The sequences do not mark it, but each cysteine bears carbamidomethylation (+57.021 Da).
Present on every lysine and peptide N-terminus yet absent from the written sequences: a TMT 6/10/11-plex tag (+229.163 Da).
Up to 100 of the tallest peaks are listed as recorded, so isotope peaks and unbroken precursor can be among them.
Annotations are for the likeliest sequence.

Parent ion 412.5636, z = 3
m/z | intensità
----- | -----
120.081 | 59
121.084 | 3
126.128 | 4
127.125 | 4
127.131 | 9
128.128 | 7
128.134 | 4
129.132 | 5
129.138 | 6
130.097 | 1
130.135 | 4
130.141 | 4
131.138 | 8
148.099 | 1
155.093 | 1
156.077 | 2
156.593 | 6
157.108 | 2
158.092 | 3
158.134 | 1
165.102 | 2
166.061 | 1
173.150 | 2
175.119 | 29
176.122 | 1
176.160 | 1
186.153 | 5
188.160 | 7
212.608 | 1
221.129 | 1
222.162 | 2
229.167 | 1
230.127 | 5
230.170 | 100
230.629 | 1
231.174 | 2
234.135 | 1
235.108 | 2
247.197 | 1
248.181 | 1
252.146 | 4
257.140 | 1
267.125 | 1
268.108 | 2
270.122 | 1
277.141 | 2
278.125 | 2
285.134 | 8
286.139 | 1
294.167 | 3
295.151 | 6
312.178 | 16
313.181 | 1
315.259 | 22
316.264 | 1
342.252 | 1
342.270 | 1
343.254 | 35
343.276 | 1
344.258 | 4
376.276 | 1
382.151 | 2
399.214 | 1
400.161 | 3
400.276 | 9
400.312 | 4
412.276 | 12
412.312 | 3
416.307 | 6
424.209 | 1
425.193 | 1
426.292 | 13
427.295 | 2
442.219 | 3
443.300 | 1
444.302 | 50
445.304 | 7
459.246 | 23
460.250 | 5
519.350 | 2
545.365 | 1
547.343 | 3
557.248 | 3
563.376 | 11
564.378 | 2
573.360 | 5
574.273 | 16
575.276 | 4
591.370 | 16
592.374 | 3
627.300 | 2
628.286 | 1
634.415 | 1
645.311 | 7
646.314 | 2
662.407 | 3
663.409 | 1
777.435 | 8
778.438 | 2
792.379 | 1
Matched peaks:
175.119  y1
312.178  y2
156.593  y2^2
459.246  y3
230.127  y3^2
574.273  y4
645.311  y5
792.379  y6
343.254  b1
444.302  b2
591.370  b3
662.407  b4
777.435  b5
157.108  y1-H2O
158.092  y1-NH3
294.167  y2-H2O
295.151  y2-NH3
442.219  y3-NH3
557.248  y4-NH3
627.300  y5-H2O
628.286  y5-NH3
426.292  b2-H2O
573.360  b3-H2O
315.259  a1
416.307  a2
563.376  a3
634.415  a4
257.140  FH-CO internal
285.134  FH internal
400.161  DFH internal
120.081  imm(F)
230.170  cleaved tag
126.128  tag reporter
127.125  tag reporter
127.131  tag reporter
128.128  tag reporter
128.134  tag reporter
129.132  tag reporter
129.138  tag reporter
130.135  tag reporter
130.141  tag reporter
131.138  tag reporter
121.084  imm(F) isotope
176.122  y1 isotope
230.629  y3^2 isotope
231.174  cleaved tag isotope
286.139  FH internal isotope
313.181  y2 isotope
316.264  a1 isotope
344.258  b1 isotope
427.295  b2-H2O isotope
445.304  b2 isotope
460.250  y3 isotope
564.378  a3 isotope
575.276  y4 isotope
592.374  b3 isotope
646.314  y5 isotope
663.409  b4 isotope
778.438  b5 isotope
Top hit: ITFADFHR, secure
Modifications: only the fixed ones
Elemental formula: C55[13C]4H87N14[15N]O14
Precursor error: +2.3 ppm
Order not fixed by the main ion series: none

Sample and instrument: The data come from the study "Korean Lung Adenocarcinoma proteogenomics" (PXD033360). The analysed material came from Homo sapiens. Sample conditions: material: lung tissue; clinical group: never-smoker lung adenocarcinoma without EGFR or ALK alteration; extract: tryptic peptides, high-pH reversed-phase fraction, global proteome; fraction: 15. Protease: trypsin. Mass spectrometer: Q Exactive. Fragmentation method: HCD.